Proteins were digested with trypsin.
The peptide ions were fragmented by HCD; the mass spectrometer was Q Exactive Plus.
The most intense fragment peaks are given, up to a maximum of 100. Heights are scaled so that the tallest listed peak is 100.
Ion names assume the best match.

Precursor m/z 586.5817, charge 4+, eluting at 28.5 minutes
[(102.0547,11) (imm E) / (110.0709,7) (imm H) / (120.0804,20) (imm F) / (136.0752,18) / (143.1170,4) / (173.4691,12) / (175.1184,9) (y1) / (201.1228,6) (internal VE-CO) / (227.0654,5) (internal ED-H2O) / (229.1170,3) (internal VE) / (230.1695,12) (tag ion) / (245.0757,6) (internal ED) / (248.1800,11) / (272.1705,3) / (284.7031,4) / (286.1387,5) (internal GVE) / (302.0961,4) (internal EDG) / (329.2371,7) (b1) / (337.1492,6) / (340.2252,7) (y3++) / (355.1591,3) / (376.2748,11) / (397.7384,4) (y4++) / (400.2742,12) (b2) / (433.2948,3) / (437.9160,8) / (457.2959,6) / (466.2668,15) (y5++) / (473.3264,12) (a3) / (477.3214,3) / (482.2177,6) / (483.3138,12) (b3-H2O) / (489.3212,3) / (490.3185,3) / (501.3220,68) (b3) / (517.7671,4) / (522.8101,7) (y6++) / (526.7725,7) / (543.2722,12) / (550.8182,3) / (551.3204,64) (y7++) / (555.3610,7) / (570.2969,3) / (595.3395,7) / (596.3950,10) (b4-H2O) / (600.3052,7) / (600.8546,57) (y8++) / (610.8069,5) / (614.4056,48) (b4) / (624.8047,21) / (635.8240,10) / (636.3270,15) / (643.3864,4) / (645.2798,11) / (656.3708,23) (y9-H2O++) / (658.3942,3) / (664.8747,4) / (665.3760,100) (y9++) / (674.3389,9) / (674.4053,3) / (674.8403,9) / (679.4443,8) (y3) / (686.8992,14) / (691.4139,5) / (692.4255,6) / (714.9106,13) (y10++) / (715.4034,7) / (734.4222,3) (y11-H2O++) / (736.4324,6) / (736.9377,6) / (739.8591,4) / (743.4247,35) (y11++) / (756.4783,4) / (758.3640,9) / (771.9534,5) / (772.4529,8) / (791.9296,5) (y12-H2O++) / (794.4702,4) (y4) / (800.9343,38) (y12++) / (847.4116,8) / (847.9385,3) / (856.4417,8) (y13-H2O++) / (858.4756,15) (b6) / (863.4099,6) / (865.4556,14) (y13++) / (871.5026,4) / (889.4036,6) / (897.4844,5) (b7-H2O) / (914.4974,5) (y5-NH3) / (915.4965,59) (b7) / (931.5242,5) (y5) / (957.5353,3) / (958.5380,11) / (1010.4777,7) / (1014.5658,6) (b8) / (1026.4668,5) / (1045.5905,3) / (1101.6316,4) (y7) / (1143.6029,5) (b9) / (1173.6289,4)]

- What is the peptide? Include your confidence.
  (tmt)-VATIEDGVEVGIHDFK(tmt)R
Conf.: 0.99

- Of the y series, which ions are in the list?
  y1, y3, y4, y5, y6, y7, y8, y9, y10, y11, y12 and y13.

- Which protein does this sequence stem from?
  Phospholipid-transporting ATPase (CTHT_0024690, G0S5L6, Chaetomium thermophilum), residues 649 to 665.